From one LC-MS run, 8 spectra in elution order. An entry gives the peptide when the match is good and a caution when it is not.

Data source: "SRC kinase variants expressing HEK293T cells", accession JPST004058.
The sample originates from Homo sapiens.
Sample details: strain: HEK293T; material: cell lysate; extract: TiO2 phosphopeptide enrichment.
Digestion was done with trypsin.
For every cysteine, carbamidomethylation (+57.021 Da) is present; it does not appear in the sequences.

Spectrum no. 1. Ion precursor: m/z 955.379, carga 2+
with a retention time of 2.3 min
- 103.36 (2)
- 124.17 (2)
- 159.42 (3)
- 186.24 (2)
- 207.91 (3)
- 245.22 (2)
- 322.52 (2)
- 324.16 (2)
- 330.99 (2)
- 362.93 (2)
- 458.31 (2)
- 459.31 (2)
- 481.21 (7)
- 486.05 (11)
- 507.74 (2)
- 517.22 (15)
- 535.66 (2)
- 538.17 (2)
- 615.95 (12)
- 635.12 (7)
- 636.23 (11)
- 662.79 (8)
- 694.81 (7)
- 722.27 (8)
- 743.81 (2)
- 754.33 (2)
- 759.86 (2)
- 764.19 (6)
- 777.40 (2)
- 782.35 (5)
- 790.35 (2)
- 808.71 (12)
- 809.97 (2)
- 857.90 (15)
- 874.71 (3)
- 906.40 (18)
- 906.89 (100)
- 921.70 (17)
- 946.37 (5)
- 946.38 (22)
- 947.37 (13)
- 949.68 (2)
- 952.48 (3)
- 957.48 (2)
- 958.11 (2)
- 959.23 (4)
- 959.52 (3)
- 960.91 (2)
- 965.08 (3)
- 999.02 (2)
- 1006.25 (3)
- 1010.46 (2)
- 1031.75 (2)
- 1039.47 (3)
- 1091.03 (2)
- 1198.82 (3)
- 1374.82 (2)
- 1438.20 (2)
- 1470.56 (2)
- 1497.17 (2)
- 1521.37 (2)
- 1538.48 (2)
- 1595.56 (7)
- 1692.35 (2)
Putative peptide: KADSDS[+79.9663]EDKGEES[+79.9663]KPK (confidence 0.50); KADS[+79.9663]DS[+79.9663]EDKGEESKPK (confidence 0.05); anything else (confidence 0.45)
These differ only in where the modification sits.
Fragment matches (top candidate): {"946.38": "precursor-H2O++", "906.40": "precursor-H3PO4++", "517.22": "b(5)", "1595.56": "y(13)", "1538.48": "b(13)"}

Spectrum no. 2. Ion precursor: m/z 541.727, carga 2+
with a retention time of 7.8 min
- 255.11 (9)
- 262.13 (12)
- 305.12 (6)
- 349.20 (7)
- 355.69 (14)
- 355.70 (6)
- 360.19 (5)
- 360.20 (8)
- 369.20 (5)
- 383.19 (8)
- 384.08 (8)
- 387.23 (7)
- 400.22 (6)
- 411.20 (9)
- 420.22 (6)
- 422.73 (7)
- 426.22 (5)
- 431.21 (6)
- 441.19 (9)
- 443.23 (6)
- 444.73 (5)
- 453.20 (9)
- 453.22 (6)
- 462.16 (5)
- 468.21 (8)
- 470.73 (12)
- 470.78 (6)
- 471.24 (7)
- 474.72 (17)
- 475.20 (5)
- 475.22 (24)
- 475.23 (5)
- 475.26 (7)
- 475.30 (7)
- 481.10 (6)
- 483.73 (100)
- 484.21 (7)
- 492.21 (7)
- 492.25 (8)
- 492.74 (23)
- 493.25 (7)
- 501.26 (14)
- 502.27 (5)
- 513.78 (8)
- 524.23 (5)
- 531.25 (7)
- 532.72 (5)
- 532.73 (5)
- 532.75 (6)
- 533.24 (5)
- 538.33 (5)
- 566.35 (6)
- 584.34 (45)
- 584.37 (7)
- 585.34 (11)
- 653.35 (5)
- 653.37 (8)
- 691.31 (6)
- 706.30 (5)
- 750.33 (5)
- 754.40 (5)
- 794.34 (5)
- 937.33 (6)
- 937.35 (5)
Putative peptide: DDTS[+79.9663]PPKDK (confidence 0.95)
Fragment matches: {"584.34": "y(5)", "492.74": "precursor-H3PO4++", "262.13": "y(2)", "653.37": "y(6)-H3PO4", "484.21": "y(8)++", "481.10": "b(4)-H2O", "475.20": "y(8)-H2O++", "532.72": "precursor-H2O++", "754.40": "y(7)-H3PO4"}

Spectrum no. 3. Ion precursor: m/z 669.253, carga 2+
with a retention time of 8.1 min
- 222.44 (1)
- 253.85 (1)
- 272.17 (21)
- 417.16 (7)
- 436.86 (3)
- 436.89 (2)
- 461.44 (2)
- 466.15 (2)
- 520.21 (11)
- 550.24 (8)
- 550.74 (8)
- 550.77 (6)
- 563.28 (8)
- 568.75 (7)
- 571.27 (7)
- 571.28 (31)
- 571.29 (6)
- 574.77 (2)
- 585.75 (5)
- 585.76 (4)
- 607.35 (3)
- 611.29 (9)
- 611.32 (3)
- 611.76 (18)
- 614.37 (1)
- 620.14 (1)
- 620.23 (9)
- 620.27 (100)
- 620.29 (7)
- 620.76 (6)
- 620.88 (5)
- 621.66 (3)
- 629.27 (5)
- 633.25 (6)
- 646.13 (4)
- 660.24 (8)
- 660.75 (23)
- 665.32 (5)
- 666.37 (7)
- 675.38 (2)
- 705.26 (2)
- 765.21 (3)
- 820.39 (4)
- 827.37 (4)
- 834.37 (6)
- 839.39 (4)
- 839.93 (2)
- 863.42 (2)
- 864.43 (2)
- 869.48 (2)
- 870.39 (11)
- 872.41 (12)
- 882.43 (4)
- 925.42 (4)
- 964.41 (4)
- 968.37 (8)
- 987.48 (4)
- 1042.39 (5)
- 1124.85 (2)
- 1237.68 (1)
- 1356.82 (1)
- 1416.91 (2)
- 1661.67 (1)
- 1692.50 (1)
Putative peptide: S[+79.9663]AHTVEHGS[+79.9663]PR (confidence 0.80); anything else (confidence 0.20)
Fragment matches: {"620.27": "precursor-H3PO4++", "660.75": "precursor-NH3++", "272.17": "y(2)", "550.74": "y(9)++ isotope", "660.24": "precursor-H2O++", "550.24": "y(9)++", "968.37": "b(9)-H3PO4", "633.25": "y(5)", "585.76": "y(10)++", "864.43": "y(8)-H3PO4", "705.26": "b(6)"}

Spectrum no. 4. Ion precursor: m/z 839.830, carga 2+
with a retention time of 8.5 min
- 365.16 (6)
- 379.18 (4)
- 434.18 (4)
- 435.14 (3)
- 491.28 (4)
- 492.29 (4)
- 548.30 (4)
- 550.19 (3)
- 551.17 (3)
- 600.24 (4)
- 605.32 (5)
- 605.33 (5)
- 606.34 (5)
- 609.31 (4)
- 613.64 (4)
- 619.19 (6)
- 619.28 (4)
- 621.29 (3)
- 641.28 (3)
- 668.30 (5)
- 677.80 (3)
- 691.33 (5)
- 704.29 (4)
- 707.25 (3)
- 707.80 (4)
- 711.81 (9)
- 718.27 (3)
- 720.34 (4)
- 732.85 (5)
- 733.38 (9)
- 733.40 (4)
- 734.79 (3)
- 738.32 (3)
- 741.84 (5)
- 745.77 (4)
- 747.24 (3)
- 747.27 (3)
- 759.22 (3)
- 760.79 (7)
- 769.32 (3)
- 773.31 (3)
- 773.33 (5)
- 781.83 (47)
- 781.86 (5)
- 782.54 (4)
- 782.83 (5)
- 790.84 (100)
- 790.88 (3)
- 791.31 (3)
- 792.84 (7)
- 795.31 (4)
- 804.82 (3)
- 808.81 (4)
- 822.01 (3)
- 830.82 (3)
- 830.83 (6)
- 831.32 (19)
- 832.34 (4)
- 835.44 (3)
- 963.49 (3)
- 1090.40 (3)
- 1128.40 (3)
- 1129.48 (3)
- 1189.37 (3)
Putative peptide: ASS[+79.9663]HSS[+79.9663]QTQGGGSVTK (confidence 0.40); ASSHS[+79.9663]S[+79.9663]QTQGGGSVTK (confidence 0.35); ASS[+79.9663]HSSQT[+79.9663]QGGGSVTK (confidence 0.10); ASSHS[+79.9663]SQT[+79.9663]QGGGSVTK (confidence 0.05)
These differ only in where the modification sits.
Fragment matches (top candidate): {"790.84": "precursor-H3PO4++", "733.38": "y(8)", "711.81": "y(14)-H3PO4++", "760.79": "y(14)++", "365.16": "b(4)-H3PO4", "605.32": "y(7)", "548.30": "y(6)", "491.28": "y(5)", "830.82": "precursor-H2O++", "1129.48": "y(11)", "747.24": "b(7)-H3PO4"}

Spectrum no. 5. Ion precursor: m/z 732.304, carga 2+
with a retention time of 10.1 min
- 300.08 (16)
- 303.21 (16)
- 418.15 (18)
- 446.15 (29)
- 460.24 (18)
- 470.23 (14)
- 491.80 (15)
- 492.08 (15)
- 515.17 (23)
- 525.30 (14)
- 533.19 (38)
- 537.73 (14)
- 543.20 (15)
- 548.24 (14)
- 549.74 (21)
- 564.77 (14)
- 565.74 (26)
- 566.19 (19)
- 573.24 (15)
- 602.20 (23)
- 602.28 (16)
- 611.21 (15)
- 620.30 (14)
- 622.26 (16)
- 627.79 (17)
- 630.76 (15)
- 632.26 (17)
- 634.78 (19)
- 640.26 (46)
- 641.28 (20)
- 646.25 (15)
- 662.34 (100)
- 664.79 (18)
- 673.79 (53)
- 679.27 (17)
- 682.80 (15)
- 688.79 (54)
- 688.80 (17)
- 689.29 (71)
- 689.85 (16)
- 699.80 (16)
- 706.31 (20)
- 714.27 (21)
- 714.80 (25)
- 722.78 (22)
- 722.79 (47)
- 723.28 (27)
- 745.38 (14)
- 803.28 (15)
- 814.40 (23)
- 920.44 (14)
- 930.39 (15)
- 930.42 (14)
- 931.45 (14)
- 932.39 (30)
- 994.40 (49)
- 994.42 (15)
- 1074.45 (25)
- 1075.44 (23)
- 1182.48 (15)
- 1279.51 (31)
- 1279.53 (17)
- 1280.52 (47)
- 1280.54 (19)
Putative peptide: SPPSTGSTY[+79.9663]GSSQK (confidence 0.70); anything else (confidence 0.30)
Fragment matches: {"689.29": "y(13)++ isotope", "688.79": "y(13)++", "994.40": "y(9)", "1280.52": "y(12) isotope", "640.26": "y(12)++", "1279.51": "y(12)", "1182.48": "y(11)", "470.23": "b(5)"}

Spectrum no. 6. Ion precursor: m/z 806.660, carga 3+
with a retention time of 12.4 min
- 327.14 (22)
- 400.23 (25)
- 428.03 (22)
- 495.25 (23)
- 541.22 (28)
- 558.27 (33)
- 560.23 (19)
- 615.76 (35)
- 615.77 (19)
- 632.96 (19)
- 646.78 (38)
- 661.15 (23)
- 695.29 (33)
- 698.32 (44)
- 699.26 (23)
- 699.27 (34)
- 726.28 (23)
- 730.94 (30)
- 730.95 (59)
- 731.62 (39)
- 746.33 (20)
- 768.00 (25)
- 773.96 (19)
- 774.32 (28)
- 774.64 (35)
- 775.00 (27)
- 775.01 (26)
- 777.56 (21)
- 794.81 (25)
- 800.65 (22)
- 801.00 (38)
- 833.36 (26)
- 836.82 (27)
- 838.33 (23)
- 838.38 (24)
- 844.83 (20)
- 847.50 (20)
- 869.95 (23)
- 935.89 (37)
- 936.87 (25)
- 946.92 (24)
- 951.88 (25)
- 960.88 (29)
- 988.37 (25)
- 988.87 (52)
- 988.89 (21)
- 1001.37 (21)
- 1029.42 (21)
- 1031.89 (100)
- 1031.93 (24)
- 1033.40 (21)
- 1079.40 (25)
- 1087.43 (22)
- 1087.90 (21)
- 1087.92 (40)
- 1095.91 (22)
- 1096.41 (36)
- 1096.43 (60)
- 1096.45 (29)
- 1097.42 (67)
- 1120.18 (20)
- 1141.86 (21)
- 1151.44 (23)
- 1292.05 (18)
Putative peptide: VQQSSESSTSS[+79.9663]PSQHEAT[+79.9663]PGAR (confidence 0.60); VQQSSESSTSS[+79.9663]PS[+79.9663]QHEATPGAR (confidence 0.15); VQQSSESSTS[+79.9663]SPSQHEAT[+79.9663]PGAR (confidence 0.05); anything else (confidence 0.20)
These differ only in where the modification sits.
Fragment matches (top candidate): {"1031.89": "y(19)++", "730.95": "y(20)+++", "988.87": "y(18)++ isotope", "1096.41": "y(20)++ isotope", "615.76": "y(11)++", "699.27": "y(12)++", "960.88": "b(18)-H3PO4++", "836.82": "y(15)++", "833.36": "b(8)", "400.23": "y(4)", "988.37": "y(18)++", "1151.44": "y(21)-NH3++", "1095.91": "y(20)++", "1001.37": "b(18)-NH3++", "1029.42": "y(9)-NH3", "746.33": "b(7)"}

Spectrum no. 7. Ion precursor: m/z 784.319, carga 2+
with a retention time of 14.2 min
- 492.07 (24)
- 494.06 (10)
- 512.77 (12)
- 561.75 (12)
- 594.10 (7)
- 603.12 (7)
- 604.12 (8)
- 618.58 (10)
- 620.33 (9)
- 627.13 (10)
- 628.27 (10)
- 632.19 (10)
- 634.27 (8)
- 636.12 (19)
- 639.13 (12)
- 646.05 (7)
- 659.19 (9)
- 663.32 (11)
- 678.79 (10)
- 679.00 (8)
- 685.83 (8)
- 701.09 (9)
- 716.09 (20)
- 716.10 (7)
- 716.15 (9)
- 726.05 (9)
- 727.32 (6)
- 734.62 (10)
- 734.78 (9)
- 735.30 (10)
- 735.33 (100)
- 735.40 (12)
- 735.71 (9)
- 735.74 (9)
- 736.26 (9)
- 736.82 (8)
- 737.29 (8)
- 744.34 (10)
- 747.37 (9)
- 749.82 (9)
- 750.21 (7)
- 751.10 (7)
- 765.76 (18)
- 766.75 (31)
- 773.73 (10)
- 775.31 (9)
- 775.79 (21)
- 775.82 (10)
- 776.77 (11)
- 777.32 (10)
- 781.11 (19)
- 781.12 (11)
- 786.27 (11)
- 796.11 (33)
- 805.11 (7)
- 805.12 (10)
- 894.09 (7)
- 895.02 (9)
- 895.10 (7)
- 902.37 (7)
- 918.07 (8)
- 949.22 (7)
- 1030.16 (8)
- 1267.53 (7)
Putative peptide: RYSGS[+79.9663]DSDSISEGK (confidence 0.25); RYSGSDS[+79.9663]DSISEGK (confidence 0.15); RYS[+79.9663]GSDSDSISEGK (confidence 0.15); anything else (confidence 0.45)
These differ only in where the modification sits.
Fragment matches (top candidate): {"735.33": "precursor-H3PO4++", "775.79": "precursor-NH3++", "735.30": "b(7)-H3PO4", "775.82": "precursor-H2O++ isotope", "620.33": "y(6)", "775.31": "precursor-H2O++"}

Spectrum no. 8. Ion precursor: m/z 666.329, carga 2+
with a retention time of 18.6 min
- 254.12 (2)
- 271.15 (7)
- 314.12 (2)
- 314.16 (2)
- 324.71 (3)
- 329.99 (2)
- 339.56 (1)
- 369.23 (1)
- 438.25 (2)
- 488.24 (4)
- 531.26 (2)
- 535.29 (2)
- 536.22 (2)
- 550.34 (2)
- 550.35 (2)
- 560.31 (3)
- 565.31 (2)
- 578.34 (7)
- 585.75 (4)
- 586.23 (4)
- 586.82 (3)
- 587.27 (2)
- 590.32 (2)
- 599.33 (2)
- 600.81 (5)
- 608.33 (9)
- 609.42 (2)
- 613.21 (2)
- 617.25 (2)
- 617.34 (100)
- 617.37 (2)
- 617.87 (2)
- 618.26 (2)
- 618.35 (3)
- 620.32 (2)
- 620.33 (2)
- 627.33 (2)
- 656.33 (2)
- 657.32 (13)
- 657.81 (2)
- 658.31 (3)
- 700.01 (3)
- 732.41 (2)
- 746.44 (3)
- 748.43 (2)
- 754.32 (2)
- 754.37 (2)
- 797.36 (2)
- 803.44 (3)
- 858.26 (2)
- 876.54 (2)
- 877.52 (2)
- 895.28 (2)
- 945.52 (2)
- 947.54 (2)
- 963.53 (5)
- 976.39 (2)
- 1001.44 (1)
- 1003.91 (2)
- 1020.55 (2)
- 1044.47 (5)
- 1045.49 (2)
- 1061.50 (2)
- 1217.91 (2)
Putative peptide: NRPPLPAGTNS[+79.9663]K (confidence 0.75); NRPPLPAGT[+79.9663]NSK (confidence 0.25)
These differ only in where the modification sits.
Fragment matches (top candidate): {"617.34": "precursor-H3PO4++", "657.32": "precursor-H2O++", "578.34": "b(5)", "271.15": "b(2)", "1044.47": "y(10)-NH3", "963.53": "y(10)-H3PO4", "586.23": "y(5)", "488.24": "y(5)-H3PO4", "560.31": "y(11)-H3PO4++", "746.44": "b(7)", "658.31": "precursor-NH3++ isotope", "803.44": "b(8)", "254.12": "b(2)-NH3", "531.26": "y(10)++", "656.33": "y(7)-H3PO4", "657.81": "precursor-NH3++", "314.12": "y(2)", "754.32": "y(7)", "1061.50": "y(10)", "550.35": "a(5)"}